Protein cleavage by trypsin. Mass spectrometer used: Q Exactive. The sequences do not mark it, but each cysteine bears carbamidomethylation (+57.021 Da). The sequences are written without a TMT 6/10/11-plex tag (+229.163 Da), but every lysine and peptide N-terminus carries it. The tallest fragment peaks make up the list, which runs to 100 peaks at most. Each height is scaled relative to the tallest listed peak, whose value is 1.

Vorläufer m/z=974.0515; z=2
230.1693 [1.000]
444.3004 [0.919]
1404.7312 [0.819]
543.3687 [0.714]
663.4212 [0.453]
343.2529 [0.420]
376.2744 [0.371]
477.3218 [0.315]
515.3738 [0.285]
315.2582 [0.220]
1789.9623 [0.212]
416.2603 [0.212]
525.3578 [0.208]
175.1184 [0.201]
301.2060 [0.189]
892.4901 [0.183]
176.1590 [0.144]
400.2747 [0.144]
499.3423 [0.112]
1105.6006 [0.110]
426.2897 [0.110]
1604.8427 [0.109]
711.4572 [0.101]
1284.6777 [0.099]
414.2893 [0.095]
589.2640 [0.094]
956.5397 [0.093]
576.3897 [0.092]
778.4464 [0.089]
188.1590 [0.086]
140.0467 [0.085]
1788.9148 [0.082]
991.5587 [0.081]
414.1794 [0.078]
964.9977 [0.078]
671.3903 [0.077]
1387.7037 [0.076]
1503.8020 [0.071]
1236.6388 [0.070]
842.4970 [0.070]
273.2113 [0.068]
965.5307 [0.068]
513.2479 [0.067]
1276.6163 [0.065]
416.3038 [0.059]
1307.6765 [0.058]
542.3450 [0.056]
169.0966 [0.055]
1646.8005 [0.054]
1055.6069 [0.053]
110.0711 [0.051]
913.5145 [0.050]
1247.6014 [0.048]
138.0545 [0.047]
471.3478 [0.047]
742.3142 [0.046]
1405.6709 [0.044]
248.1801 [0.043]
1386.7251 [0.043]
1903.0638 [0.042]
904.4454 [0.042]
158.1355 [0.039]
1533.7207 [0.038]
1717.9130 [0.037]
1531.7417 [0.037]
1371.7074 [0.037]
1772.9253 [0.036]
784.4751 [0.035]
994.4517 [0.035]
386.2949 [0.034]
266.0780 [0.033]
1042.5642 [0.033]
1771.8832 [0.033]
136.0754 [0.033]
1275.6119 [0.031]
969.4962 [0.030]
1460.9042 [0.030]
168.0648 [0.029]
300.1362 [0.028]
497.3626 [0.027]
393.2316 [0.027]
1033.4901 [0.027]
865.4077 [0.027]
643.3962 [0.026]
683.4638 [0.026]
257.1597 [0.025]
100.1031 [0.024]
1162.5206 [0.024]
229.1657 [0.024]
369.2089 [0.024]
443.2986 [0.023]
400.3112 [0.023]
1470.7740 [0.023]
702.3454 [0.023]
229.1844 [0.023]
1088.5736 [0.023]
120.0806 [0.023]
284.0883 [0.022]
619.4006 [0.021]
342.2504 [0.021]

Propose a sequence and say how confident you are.
1. LTVPAMNVNDSVTK: 99%

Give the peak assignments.
376.27 y1 +K; 477.32 y2 +T; 576.39 y3 +V; 663.42 y4 +S; 778.45 y5 +D; 892.49 y6 +N; 991.56 y7 +V; 1105.60 y8 +N; 1236.64 y9 +M; 1307.68 y10 +A; 1404.73 y11 +P; 1503.80 y12 +V; 1604.84 y13 +T; 343.25 b1 +L; 444.30 b2 +T; 543.37 b3 +V; 711.46 b5 +PA; 842.50 b6 +M; 956.54 b7 +N; 1055.61 b8 +V; 1284.68 b10 +ND; 1371.71 b11 +S; 1470.77 b12 +V; 1088.57 y8-NH3; 1386.73 y11-H2O; 1387.70 y11-NH3; 426.29 b2-H2O; 525.36 b3-H2O; 315.26 a1; 416.30 a2; 515.37 a3; 683.46 a5; 965.53 parent-NH3++; 169.10 int. PA; 300.14 int. PAM; 369.21 int. TVPA; 414.18 int. PAMN; 513.25 int. PAMNV; 230.17 whole tag

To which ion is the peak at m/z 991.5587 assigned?
The peak at m/z 991.5587 is y7: the last 7 residues (VNDSVTK), charge 1+.

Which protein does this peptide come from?
Adenosylhomocysteinase (NEMVEDRAFT_v1g192745, A7SRK8), residues 220 to 233.

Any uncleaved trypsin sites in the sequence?
Missed cleavages: none.

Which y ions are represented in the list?
y1, y2, y3, y4, y5, y6, y7, y8, y9, y10, y11, y12 and y13.